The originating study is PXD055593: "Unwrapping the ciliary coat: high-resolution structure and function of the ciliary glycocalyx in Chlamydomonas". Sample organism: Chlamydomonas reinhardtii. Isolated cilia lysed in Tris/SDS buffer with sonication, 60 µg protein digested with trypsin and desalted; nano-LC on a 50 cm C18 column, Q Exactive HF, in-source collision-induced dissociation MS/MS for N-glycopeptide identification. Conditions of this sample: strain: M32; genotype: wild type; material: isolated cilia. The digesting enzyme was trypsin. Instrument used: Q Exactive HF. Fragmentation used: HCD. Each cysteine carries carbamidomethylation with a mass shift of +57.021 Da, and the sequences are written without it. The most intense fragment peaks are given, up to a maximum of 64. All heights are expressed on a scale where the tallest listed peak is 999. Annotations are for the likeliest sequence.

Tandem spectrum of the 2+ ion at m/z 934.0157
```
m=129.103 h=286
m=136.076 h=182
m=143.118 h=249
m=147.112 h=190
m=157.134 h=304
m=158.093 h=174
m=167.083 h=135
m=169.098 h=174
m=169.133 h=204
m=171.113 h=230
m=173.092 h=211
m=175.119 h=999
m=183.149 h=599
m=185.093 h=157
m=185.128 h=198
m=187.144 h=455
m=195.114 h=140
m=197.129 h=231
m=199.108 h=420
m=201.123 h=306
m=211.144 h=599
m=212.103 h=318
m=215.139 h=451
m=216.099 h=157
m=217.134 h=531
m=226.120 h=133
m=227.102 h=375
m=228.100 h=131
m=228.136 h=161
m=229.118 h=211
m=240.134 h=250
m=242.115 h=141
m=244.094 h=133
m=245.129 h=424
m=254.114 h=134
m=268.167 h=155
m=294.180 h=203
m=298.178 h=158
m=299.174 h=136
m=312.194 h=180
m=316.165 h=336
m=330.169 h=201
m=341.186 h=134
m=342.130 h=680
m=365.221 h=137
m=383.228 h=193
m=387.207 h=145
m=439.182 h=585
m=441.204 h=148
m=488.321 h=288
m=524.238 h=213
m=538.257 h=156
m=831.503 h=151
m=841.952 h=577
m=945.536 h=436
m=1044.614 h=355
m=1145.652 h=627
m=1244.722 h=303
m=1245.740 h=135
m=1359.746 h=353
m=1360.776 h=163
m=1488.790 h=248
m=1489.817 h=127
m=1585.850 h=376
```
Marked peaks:
175.119 y1
342.130 int(PED)
1145.652 y10
439.182 int(PPED)
841.952 y15²⁺
945.536 y8
1585.850 y14
1044.614 y9
1359.746 y12
157.134 a2
1244.722 y11
488.321 y4
1488.790 y13
330.169 int(IES)
185.128 b2
158.093 y1-NH3
Peptide: ALPPEDVTVNTIESLLR
Chance of being right: 99%
Other contenders: none found
Calculated monoisotopic mass: 1866.0098 Da; Mass error: +3.7 ppm; Explained intensity: 37%; Bond coverage: 10 of 16; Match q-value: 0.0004; Source protein: Calpain catalytic domain-containing protein (CHLRE_10g448850v5, A0A2K3DB06); Taxon: Chlamydomonas reinhardtii; Observed mass: 1866.017 Da; Order not fixed by the main ion series: A1-L2, N10-E13, S14-L16